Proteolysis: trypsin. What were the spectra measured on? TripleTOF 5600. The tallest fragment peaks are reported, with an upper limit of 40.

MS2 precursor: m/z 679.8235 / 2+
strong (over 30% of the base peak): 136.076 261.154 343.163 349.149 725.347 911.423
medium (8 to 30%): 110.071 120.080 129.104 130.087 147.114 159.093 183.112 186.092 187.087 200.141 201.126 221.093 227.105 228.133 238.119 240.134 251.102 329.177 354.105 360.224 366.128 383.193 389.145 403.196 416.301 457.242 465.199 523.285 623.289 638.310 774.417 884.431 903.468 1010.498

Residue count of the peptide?
12 residues.

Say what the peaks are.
[(130.09, "y(1)-NH3"), (136.08, "imm Y"), (147.11, "y(1)"), (159.09, "imm W"), (221.09, "b(2)"), (228.13, "int QV"), (261.15, "y(3)"), (349.15, "b(3)"), (360.22, "y(4)"), (366.13, "int SDY"), (389.15, "int WSD"), (465.20, "int SDYV"), (523.29, "y(5)"), (638.31, "y(6)"), (725.35, "y(7)"), (911.42, "y(8)"), (1010.50, "y(9)")]

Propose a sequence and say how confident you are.
YGQVWSDYVGGK
Confidence: 99%

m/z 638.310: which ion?
Peak m/z 638.310 -> y(6): the last 6 residues (DYVGGK), charge 1+.